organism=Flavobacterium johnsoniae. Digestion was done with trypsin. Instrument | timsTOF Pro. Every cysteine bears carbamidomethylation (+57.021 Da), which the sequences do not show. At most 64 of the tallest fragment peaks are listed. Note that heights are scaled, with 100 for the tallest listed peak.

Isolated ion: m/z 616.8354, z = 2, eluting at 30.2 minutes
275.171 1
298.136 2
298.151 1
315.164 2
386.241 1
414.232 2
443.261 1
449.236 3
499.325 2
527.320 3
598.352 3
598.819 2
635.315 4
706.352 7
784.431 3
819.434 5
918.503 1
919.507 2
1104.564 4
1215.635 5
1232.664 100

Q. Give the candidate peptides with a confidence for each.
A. KGEVIAWSSAGK
Probability: 99%
Other possibilities: n/a

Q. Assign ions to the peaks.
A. 275.171 y3 | 449.236 y5 | 635.315 y6 | 706.352 y7 | 819.434 y8 | 918.503 y9 | 1104.564 y11 | 315.164 b3 | 414.232 b4 | 527.320 b5 | 598.352 b6 | 784.431 b7 | 298.136 b3-NH3 | 386.241 a4 | 499.325 a5 | 1232.664 precursor

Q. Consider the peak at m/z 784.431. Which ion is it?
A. m/z 784.431 is labelled b7, which refers to the first 7 residues (KGEVIAW), charge 1+.